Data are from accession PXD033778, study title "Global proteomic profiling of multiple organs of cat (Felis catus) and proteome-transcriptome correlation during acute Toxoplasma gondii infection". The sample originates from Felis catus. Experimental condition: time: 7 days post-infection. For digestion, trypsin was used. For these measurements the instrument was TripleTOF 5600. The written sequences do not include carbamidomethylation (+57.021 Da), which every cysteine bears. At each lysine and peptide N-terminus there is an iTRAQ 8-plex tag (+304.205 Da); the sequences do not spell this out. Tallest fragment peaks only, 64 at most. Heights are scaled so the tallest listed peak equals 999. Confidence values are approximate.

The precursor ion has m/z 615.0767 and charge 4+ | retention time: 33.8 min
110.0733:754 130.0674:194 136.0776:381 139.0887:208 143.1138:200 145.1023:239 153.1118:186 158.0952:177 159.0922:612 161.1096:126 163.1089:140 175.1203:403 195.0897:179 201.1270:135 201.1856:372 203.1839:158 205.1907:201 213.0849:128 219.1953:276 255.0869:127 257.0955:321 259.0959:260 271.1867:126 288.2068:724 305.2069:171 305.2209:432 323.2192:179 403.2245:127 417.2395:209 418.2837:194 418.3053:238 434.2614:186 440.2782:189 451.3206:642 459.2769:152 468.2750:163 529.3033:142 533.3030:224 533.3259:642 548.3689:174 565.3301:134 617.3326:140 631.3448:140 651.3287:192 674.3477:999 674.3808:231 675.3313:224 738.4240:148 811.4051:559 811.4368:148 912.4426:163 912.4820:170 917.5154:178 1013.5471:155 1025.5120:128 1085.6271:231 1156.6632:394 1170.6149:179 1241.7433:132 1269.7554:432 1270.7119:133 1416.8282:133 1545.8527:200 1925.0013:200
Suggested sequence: LDLRDPAALFETHGAEEIR (very high, 99%)
Molecular formula: C101[13C]7H173N30[15N]O34; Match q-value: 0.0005; Protein match: Conserved oligomeric Golgi complex subunit 1 (COG1, A0ABI8AHD6); Location: 13-31; Observed mass: 2456.278 Da; Order taken from the database: L1-D2, L3-D5, P6-A7, A15-E16
Peaks accounted for:
110.0733	H immonium
158.0952	y1-NH3
175.1203	y1
195.0897	HG internal
288.2068	y2
417.2395	y3
459.2769	b5²⁺
533.3259	b2
617.3326	y5
651.3287	y11²⁺
674.3477	y6
811.4051	y7
912.4426	y8
912.4820	b14-NH3²⁺
1085.6271	b7
1156.6632	b8
1269.7554	b9
1416.8282	b10
1545.8527	b11
1925.0013	y17